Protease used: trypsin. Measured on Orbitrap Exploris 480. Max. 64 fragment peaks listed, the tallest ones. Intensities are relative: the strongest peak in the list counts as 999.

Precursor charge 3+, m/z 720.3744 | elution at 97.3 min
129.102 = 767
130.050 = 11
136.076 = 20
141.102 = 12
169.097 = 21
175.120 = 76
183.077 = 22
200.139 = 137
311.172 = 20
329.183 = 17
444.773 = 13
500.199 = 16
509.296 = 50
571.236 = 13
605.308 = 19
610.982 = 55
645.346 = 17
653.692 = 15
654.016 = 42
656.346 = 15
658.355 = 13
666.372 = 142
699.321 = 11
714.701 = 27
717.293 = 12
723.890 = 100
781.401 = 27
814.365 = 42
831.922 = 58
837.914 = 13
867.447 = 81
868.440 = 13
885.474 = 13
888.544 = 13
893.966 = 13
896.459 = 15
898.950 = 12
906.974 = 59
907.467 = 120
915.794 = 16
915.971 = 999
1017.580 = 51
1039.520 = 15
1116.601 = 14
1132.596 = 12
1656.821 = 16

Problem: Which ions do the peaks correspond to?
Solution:
  175.120 y1
  888.544 y7
  444.773 y7 2+
  1017.580 y8
  509.296 y8 2+
  1132.596 y9
  666.372 y11 2+
  723.890 y12 2+
  781.401 y13 2+
  831.922 y14 2+
  867.447 y15 2+
  915.971 y16 2+
  610.982 y16 3+
  130.050 b1
  329.183 b3
  645.346 y5-NH3
  906.974 y16-H2O 2+
  907.467 y16-NH3 2+
  183.077 b2-H2O
  311.172 b3-H2O
  714.701 precursor-NH3 3+
  141.102 internal PA-CO
  169.097 internal PA
  200.139 internal AK
  500.199 internal PATDD
  571.236 internal PATDDA

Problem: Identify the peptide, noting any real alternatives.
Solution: [+42.0106]-SAKPATDDAKDELLSPFRR
P(correct): 99%